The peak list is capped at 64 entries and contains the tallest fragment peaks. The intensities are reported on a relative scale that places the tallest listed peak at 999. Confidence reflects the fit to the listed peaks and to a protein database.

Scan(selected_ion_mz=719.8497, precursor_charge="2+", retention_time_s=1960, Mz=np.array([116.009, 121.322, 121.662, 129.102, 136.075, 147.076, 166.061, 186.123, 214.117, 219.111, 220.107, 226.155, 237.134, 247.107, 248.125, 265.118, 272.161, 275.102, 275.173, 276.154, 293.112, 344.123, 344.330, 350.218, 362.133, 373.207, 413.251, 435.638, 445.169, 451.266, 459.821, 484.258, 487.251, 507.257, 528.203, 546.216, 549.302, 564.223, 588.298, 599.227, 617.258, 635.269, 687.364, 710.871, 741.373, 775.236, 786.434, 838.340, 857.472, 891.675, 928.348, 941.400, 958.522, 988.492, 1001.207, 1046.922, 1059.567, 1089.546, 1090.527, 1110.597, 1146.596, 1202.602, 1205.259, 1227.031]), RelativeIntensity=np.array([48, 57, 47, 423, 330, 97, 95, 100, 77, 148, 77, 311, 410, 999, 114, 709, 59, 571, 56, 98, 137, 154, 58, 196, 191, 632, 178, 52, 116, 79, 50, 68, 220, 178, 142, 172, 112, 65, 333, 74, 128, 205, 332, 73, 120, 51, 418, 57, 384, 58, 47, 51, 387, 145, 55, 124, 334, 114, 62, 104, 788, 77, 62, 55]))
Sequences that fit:
  (+42.01)-SYSTTAVVTNPKE, probability 0.90
Modifications: acetylation on the N-terminus | Formula: C62H99N15O24 | Precursor mass error: -9.6 ppm | Share of listed intensity explained: 53% | Bond coverage: 10 of 12 | Protein match: Transthyretin (TTR, P02766) | Taxon: Homo sapiens | Observed mass: 1437.685 Da | Residues the ladder does not order: S1-Y2, K12-E13
Annotated peaks: 276.154 is y(2) | 373.207 is y(3) | 487.251 is y(4) | 588.298 is y(5) | 687.364 is y(6) | 786.434 is y(7) | 857.472 is y(8) | 958.522 is y(9) | 1059.567 is y(10) | 1146.596 is y(11) | 293.112 is b(2) | 275.102 is b(2)-H2O | 362.133 is b(3)-H2O | 564.223 is b(5)-H2O | 635.269 is b(6)-H2O | 265.118 is a(2) | 226.155 is internal PK | 272.161 is internal TAV | 136.075 is immonium Y

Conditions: In terms of species, the sample is from Homo sapiens. For these spectra the fragmentation method was HCD.